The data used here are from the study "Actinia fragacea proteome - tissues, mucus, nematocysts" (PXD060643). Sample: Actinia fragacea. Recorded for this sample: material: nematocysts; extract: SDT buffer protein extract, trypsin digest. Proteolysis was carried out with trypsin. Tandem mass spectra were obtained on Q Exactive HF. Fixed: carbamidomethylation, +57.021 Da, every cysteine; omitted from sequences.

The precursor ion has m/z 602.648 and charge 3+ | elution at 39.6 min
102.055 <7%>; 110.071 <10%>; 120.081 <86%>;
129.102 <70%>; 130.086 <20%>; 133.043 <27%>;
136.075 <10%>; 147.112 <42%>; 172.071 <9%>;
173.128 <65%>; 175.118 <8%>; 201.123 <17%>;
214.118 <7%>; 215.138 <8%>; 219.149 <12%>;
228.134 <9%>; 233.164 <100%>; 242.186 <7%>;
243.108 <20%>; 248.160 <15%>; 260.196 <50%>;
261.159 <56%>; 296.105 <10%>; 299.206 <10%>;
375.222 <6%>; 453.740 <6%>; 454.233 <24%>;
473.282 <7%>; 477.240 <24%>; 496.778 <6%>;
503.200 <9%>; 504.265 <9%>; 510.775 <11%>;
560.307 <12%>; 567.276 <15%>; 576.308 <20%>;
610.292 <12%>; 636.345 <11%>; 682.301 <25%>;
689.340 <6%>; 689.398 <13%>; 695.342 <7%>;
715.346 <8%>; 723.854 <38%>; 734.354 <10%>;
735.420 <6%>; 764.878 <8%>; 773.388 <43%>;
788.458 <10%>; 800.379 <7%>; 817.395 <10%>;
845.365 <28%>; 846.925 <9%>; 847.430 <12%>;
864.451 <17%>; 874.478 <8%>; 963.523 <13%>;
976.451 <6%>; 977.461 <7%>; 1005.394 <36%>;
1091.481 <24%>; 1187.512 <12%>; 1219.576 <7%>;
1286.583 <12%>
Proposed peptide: LFVGGLKDNQTEEDIK - 0.99
PTMs: none; Share of listed intensity explained: 55%; Measured neutral mass: 1804.922 Da; Stretches of unproven order: G5-L6, N9-Q10, T11-E12
Ions assigned:
233.164 a2
120.081 imm F
129.102 y1-H2O
261.159 b2
260.196 y2
773.388 y14++
147.112 y1
723.854 y13++
1091.481 y9
243.108 int(NQ)
130.086 y1-NH3
610.292 y10++
847.430 y15++ isotope
734.354 y6
504.265 y4
228.134 int(GGL)
846.925 y15++
715.346 y13-NH3++
214.118 int(VGG)
977.461 y8 isotope
242.186 y2-H2O
1219.576 y10
695.342 y12++
102.055 imm E
976.451 y8
375.222 y3
Likely co-fragmented peptide: LGKNEIHDIVLVGGSTR/3 at m/z 603.34, with y1 175.118, b3 299.206, y5 477.240, y6 576.308, y8 788.458